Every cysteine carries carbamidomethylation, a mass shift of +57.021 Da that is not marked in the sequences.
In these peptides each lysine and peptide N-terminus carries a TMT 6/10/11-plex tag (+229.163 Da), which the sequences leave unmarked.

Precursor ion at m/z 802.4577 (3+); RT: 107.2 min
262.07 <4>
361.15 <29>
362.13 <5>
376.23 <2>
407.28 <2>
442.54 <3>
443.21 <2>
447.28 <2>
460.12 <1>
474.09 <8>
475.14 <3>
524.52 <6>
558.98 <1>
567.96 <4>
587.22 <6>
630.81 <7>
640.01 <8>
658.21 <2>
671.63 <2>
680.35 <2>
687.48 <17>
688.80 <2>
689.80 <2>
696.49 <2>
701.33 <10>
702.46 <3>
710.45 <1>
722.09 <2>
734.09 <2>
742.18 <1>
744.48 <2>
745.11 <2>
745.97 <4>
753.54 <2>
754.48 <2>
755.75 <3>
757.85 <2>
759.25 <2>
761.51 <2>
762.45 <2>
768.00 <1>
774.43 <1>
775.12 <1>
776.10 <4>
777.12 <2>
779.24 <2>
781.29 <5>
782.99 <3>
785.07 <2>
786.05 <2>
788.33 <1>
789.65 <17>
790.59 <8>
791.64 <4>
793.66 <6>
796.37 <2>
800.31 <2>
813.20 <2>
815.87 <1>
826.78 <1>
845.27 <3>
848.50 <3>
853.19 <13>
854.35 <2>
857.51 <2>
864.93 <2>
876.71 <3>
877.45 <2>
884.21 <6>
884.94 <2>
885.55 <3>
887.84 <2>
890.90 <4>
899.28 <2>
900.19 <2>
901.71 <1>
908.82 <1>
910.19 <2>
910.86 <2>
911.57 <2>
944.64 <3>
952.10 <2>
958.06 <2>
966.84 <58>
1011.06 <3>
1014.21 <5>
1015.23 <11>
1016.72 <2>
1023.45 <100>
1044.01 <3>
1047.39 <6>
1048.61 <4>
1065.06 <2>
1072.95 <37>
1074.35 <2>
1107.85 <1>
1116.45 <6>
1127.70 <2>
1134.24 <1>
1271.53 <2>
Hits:
1. TLLANAAYSGSLDVVNLLVSR | 90%
PTMs: only the fixed ones
Precursor error: -0.7 ppm
Backbone bonds with an ion: 8 of 20
Taxon: Mus musculus
Precursor neutral mass: 2404.351 Da
Labelled peaks: 1023.45: b18²⁺, 966.84: b17²⁺, 1072.95: b19²⁺, 361.15: y3, 687.48: b12-H2O²⁺, 853.19: b15²⁺, 701.33: y6, 474.09: y4, 884.21: b7, 1047.39: b8, 587.22: y5, 362.13: y3 iso1, 262.07: y2, 702.46: y6 iso1, 475.14: y4 iso1, 899.28: y8

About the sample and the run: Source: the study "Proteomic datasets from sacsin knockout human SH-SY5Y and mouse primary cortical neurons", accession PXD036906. Material from Mus musculus was analysed. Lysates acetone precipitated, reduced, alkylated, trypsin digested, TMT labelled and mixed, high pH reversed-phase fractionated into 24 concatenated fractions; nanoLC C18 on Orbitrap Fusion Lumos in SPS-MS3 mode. Enzyme used for proteolysis: trypsin. The experiment used CID for fragmentation. Fragments were measured at unit resolution, so match them within 0.5 m/z.